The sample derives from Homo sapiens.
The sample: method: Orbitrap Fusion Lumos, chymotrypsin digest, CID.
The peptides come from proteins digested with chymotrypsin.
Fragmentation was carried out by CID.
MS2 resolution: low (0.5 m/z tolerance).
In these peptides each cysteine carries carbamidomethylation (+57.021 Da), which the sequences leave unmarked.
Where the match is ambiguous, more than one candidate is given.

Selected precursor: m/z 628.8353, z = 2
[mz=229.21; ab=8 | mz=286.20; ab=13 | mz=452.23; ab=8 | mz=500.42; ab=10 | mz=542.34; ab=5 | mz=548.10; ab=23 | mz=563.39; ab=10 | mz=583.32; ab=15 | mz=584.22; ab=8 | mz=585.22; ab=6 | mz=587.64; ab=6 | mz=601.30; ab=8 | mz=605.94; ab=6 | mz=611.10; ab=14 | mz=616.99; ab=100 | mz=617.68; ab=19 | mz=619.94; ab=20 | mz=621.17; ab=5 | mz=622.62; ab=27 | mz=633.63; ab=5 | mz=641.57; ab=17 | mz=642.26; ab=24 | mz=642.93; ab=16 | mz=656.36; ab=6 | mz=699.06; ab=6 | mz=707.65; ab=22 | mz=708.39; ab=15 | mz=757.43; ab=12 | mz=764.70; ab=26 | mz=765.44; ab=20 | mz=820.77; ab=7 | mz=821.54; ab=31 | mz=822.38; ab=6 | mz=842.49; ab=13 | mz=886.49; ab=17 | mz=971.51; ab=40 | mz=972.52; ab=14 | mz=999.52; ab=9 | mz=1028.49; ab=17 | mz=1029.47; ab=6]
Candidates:
* SGLLERWEGPL | 99%
Modifications: none
Molecular formula: C57H89N15O17
Theoretical neutral mass: 1255.6561 Da
Share of listed intensity explained: 34%
Bond coverage: 8 of 10
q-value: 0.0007
From protein: Beta-1,4-glucuronyltransferase 1 (B4GAT1, O43505)
Residues: 110-120
Taxon: Homo sapiens
Precursor neutral mass: 1255.656 Da
Residues whose order the peaks leave open: S1-L3
Ion assignments: 229.21 -> y2, 286.20 -> y3, 601.30 -> y5, 757.43 -> y6, 886.49 -> y7, 999.52 -> y8, 656.36 -> b6, 842.49 -> b7, 971.51 -> b8, 1028.49 -> b9, 563.39 -> b10^2+, 583.32 -> y5-H2O, 500.42 -> y8^2+ or b5, 619.94 -> p-H2O^2+, 972.52 -> b8 isotope, 1029.47 -> b9 isotope